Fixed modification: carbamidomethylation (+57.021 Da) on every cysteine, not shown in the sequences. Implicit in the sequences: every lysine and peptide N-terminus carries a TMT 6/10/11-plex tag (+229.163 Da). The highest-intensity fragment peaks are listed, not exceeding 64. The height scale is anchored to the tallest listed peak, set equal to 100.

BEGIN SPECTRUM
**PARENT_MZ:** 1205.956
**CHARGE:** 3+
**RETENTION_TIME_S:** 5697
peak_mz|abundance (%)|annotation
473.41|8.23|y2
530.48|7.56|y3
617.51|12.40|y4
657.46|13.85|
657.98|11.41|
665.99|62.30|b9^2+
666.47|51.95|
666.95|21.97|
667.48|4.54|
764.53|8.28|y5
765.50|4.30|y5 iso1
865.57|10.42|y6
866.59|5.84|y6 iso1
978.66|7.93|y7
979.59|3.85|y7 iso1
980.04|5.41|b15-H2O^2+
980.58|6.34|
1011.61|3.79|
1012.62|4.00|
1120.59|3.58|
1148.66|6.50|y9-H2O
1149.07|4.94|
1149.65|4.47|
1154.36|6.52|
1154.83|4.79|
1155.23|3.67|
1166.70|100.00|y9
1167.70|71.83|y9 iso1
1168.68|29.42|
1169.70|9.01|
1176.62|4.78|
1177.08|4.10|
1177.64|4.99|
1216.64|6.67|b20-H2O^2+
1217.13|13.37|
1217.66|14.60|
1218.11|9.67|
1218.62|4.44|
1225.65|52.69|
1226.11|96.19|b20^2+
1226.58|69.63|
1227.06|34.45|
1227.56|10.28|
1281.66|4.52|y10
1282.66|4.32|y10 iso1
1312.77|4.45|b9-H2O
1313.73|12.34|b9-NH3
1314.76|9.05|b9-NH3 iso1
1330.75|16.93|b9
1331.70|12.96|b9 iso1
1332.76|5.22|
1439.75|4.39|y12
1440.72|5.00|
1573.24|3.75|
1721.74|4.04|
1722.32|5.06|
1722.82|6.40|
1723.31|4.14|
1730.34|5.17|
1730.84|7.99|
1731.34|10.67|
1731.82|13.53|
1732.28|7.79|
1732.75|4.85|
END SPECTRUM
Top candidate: RYRLPSNVDQSALSCSLSADGMLTFSGPK
Assignment confidence: very likely, 90%
Molecular formula: C150[13C]8H257N41[15N]2O49S2
Theoretical neutral mass: 3614.8591 Da
Explained intensity: 50%
Cleavages seen: 10 of 28
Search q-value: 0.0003
From protein: Alpha-crystallin A chain (CRYAA, P02470)
Taxon: Bos taurus
Order not shown by the fragments: R1-D9, Q10-L17, S18-A19, G21-M22, P28-K29

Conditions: The study covers Homo sapiens and Bos taurus. Conditions of this sample: material: eye lens; extract: tryptic peptides, high-pH reversed-phase fraction; fraction: 4. The digest was prepared with trypsin. Fragment spectra were generated by CID and measured on Orbitrap Fusion Lumos. Fragments were measured at unit resolution, so match them within 0.5 m/z.